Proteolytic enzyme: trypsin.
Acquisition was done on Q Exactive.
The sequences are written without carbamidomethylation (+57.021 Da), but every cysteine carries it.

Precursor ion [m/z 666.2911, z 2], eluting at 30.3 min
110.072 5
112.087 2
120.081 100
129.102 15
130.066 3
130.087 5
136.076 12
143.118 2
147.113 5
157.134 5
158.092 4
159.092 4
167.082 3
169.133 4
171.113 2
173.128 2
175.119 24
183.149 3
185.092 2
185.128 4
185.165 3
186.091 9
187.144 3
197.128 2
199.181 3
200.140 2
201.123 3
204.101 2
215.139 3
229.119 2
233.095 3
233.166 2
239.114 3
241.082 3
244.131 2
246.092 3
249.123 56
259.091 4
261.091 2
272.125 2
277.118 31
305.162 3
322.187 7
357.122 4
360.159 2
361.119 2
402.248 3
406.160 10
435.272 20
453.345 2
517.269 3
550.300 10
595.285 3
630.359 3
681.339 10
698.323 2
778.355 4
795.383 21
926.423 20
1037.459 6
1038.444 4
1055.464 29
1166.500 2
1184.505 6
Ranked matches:
  FEEMNMDLFR, near certain
Molecular formula: C58H86N14O18S2 | Monoisotopic mass: 1330.5686 Da | Bond coverage: 9 of 9 | Measured neutral mass: 1330.568 Da
Identified fragments: 112.087 is immonium R-NH3, 120.081 is immonium F, 158.092 is y1-NH3, 175.119 is y1, 201.123 is internal DL-CO, 229.119 is internal DL, 233.095 is internal EM-CO, 241.082 is internal EE-H2O, 246.092 is internal MN, 249.123 is a2, 259.091 is internal EE, 261.091 is internal EM, 277.118 is b2, 305.162 is y2-NH3, 322.187 is y2, 360.159 is internal MDL, 361.119 is internal NMD, 406.160 is b3, 435.272 is y3, 550.300 is y4, 681.339 is y5, 778.355 is y6-NH3, 795.383 is y6, 926.423 is y7, 1037.459 is y8-H2O, 1038.444 is y8-NH3, 1055.464 is y8, 1166.500 is y9-H2O, 1184.505 is y9